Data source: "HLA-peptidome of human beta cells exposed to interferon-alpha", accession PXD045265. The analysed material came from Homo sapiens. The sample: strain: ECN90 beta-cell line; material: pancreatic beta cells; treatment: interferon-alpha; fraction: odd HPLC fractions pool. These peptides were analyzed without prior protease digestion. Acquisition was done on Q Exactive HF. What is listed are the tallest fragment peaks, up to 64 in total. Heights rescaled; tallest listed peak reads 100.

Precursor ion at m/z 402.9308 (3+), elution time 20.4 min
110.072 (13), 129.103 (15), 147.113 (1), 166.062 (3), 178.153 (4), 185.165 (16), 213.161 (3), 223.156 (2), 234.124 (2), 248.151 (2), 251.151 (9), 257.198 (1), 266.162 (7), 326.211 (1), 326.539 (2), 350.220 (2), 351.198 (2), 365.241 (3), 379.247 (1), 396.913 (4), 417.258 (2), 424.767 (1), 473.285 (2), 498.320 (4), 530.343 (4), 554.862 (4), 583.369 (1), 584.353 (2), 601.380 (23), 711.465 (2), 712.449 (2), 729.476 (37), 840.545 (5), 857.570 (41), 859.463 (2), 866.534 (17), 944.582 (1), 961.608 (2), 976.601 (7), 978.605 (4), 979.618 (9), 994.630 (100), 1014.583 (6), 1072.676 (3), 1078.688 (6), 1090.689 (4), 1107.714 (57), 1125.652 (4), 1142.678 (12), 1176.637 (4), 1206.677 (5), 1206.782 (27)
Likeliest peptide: VLHKKALRNK
Reliability: near certain
Formula: C54H99N19O12 | Calculated monoisotopic mass: 1205.7721 Da | Bond coverage: 8 of 9 | Protein: Dexamethasone-induced Ras-related protein 1 (RASD1, Q9Y272) | Precursor neutral mass: 1205.771 Da | Order not fixed by the main ion series: R8-N9
Peaks accounted for: 147.113 y1, 417.258 y3, 530.343 y4, 601.380 y5, 729.476 y6, 365.241 y6 2+, 857.570 y7, 994.630 y8, 1107.714 y9, 213.161 b2, 350.220 b3, 129.103 y1-H2O, 584.353 y5-NH3, 712.449 y6-NH3, 840.545 y7-NH3, 1090.689 y9-NH3, 185.165 a2, 1206.782 precursor, 223.156 LH-CO internal, 251.151 LH internal, 257.198 KK internal, 266.162 HK internal, 379.247 LHK internal, 110.072 H immonium